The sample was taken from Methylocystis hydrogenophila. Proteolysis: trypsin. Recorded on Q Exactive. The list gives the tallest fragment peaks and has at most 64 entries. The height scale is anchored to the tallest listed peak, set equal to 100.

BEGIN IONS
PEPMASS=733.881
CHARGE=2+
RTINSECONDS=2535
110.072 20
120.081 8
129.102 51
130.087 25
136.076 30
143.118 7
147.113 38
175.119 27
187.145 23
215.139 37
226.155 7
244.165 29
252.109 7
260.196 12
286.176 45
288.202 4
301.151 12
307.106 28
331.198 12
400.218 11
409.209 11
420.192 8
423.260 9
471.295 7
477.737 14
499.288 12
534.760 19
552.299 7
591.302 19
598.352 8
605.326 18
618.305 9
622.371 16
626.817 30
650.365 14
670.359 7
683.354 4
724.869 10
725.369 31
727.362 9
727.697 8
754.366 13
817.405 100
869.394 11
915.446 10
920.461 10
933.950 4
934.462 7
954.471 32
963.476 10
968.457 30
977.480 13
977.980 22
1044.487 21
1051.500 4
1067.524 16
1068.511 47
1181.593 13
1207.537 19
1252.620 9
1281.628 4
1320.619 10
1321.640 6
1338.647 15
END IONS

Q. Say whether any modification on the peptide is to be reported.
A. No.

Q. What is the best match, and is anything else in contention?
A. TLAINHPDETSLR
Confidence: high
Alternatives: none found

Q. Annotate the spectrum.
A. 110.072 -> imm H | 175.119 -> y1 | 187.145 -> a2 | 215.139 -> b2 | 252.109 -> int. NH | 286.176 -> b3 | 288.202 -> y2 | 409.209 -> y7++ | 477.737 -> y8++ | 534.760 -> y9++ | 591.302 -> y10++ | 605.326 -> y5 | 618.305 -> y11-NH3++ | 622.371 -> a6 | 626.817 -> y11++ | 650.365 -> b6 | 683.354 -> y12++ | 724.869 -> precursor-H2O++ | 725.369 -> precursor-NH3++ | 817.405 -> y7 | 954.471 -> y8 | 1051.500 -> y9-NH3 | 1068.511 -> y9 | 1181.593 -> y10 | 1252.620 -> y11

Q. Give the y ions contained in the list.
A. y1, y2, y5, y7, y8, y9, y10, y11 and y12.

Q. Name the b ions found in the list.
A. b2, b3 and b6.

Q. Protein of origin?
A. HlyC/CorC family transporter (F7D13_08400, A0ABX6EHK3, Methylocystis rosea), residues 122 to 134; the same sequence is also encoded elsewhere (other genes: 1).